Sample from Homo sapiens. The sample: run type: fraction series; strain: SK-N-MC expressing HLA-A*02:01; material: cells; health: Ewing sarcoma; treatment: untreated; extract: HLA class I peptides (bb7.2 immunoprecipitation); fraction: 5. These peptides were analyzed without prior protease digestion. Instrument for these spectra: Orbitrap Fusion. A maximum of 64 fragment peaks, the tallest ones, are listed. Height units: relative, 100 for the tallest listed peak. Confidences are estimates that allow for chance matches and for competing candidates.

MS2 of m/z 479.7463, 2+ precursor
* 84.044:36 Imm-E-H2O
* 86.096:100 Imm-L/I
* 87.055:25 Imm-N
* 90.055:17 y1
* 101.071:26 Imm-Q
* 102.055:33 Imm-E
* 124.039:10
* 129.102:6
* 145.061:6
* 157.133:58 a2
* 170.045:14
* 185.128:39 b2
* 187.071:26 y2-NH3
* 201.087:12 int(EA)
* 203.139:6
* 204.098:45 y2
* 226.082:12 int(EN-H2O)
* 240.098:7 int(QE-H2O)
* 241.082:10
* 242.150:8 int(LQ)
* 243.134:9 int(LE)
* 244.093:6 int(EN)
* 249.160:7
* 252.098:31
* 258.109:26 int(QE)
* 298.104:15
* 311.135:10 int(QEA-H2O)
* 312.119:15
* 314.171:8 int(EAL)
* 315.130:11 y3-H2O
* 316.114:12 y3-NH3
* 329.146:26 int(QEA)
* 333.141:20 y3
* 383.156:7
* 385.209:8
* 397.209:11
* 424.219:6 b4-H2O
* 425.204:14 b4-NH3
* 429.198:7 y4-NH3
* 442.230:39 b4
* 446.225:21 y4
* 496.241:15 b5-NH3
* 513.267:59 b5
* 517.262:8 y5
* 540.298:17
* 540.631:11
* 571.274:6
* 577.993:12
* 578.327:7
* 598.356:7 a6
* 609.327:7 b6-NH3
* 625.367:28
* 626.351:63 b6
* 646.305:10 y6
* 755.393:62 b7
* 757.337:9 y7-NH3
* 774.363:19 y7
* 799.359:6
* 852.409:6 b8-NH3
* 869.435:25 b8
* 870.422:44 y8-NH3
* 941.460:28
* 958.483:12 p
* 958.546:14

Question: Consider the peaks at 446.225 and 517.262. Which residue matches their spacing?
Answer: With a residue mass of 71.037, alanine (A) matches the gap of 71.037.

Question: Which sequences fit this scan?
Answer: ALQEALENA
Confidence in the match: 99%
Other contenders: none

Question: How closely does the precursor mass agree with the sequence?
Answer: Theoretical m/z = 479.7456, thus error = +1.4 ppm.